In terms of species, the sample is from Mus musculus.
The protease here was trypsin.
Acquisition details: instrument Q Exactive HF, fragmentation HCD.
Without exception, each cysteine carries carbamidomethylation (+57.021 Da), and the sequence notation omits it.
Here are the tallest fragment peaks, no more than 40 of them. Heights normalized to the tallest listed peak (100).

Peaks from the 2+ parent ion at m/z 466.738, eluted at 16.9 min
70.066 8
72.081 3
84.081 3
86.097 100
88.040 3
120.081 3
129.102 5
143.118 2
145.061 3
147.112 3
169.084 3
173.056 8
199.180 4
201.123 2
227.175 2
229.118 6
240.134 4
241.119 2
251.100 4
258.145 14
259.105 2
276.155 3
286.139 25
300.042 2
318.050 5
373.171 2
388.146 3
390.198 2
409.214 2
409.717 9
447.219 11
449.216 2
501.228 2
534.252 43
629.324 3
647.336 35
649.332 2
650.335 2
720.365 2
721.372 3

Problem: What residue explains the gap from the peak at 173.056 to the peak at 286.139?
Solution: Measured gap 113.083 versus residue mass 113.084: a match to leucine or isoleucine (L/I).

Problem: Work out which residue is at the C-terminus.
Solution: K, lysine.

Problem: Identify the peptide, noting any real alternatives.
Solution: DGLLSGNEK
Conf.: 0.99
Not ruled out: n/a

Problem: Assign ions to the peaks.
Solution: 86.10 Imm-L/I; 534.25 y5; 647.34 y6; 286.14 b3; 258.15 a3; 447.22 y4; 173.06 b2; 129.10 y1-H2O; 199.18 internal LL-CO; 276.16 y2; 84.08 Imm-K-NH3; 145.06 a2; 147.11 y1; 88.04 a1; 629.32 y6-H2O; 388.15 internal SGNE; 201.12 internal LS; 390.20 y3; 227.18 internal LL; 259.11 internal SGN; 373.17 y3-NH3

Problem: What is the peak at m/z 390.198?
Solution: m/z: 390.198 | Ion: y3 | Description: the last 3 residues (NEK), charge 1+

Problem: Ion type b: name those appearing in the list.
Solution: b2 and b3.

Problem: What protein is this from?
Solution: Keratin, type I cytoskeletal 19 (Krt19, P19001), residues 76 to 84.

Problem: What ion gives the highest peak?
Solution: m/z 86.097 represents Imm-L/I, namely the immonium ion of leucine or isoleucine.